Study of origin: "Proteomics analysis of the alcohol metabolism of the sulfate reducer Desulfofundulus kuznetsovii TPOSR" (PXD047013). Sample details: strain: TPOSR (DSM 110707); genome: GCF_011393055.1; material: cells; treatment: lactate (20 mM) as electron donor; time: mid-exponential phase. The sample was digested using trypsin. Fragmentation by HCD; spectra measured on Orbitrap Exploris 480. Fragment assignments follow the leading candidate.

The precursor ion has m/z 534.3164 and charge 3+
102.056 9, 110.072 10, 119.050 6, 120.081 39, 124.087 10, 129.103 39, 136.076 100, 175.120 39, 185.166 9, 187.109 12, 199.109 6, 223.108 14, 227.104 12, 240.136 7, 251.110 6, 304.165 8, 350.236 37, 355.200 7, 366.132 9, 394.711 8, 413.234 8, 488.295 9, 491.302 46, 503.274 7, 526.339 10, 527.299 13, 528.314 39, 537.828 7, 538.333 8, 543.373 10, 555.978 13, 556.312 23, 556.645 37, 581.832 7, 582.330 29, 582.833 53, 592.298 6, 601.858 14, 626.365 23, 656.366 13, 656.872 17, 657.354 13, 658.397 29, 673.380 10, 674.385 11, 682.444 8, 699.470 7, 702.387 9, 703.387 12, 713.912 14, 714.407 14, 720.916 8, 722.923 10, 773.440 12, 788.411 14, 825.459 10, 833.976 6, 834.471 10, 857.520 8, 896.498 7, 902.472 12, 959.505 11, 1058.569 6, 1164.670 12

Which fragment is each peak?
175.120 (y1 +R); 543.373 (y4 +VIR); 699.470 (y6 +GV); 350.236 (y6²⁺); 488.295 (y8²⁺ +FE); 537.828 (y9²⁺ +V); 601.858 (y10²⁺ +Q); 658.397 (y11²⁺ +I); 491.302 (y12³⁺ +R); 527.299 (b4); 626.365 (b5 +V); 773.440 (b6 +F); 902.472 (b7 +E); 959.505 (b8 +G); 1058.569 (b9 +V); 713.912 (b12²⁺ +VIR); 526.339 (y4-NH3); 682.444 (y6-NH3); 102.056 (a1); 528.314 (parent-H2O³⁺); 120.081 (imm(F)); 538.333 (y9²⁺ isotope); 714.407 (b12²⁺ isotope)

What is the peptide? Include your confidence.
  ERIQVFEGVVIRR - near certain